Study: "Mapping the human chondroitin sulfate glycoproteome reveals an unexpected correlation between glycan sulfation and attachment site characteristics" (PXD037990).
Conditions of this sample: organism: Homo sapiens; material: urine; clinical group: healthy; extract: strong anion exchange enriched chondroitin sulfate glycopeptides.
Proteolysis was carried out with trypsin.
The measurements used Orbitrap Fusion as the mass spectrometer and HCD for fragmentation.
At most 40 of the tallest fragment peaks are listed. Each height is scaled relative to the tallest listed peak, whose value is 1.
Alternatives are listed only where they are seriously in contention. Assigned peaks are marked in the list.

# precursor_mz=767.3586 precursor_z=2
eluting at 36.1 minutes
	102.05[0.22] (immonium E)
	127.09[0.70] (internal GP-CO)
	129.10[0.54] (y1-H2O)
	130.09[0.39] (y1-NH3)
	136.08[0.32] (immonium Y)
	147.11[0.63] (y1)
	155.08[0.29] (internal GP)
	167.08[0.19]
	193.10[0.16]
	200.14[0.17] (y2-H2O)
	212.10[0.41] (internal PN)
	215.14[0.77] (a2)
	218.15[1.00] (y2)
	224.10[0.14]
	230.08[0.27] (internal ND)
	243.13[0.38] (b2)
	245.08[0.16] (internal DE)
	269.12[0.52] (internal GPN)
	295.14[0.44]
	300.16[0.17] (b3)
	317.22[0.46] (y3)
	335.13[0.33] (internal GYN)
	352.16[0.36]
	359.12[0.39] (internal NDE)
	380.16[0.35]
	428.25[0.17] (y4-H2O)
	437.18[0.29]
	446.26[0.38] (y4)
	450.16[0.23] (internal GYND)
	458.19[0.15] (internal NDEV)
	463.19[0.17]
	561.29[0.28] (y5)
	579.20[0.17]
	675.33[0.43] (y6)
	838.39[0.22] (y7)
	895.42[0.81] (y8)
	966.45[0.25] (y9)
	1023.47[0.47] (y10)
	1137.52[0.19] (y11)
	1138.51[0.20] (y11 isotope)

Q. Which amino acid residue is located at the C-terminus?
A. Lysine, K.

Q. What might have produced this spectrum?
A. {"LEGPNGAGYNDEVAK": "fairly confident"}